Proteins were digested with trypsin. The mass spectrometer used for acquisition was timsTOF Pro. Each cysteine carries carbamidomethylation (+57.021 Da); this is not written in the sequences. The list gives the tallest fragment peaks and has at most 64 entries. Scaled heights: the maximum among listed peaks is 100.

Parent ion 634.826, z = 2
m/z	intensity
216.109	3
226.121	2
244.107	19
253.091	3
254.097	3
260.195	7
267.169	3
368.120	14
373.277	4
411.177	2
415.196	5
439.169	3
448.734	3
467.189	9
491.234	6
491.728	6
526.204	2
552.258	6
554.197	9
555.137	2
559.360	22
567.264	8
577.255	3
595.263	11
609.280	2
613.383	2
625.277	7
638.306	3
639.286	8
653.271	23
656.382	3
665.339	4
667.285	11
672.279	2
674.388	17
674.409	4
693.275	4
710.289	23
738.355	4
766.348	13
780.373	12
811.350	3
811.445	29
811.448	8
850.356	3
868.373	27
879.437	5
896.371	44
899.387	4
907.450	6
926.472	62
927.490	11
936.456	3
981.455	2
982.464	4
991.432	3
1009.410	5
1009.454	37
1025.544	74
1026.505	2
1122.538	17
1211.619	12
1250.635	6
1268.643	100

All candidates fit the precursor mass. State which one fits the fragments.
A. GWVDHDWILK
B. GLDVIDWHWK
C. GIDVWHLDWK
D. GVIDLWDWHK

A: GWVDHDWILK. Counting the matched b and y ions gives 14 for A, 3 for B, 3 for C and 2 for D.

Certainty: very high, 99%
Fragment matches: 244.107 b2, 253.091 int DH, 260.195 y2, 368.120 int DHD, 373.277 y3, 415.196 int DWI, 439.169 int HDW, 467.189 int VDHD, 552.258 int HDWI, 554.197 int DHDW, 559.360 y4, 567.264 a5, 577.255 b5-H2O, 595.263 b5, 656.382 y5-H2O, 674.388 y5, 710.289 b6, 811.445 y6, 868.373 a7, 896.371 b7, 926.472 y7, 981.455 a8, 991.432 b8-H2O, 1009.454 b8, 1025.544 y8, 1122.538 b9, 1211.619 y9, 1268.643 prec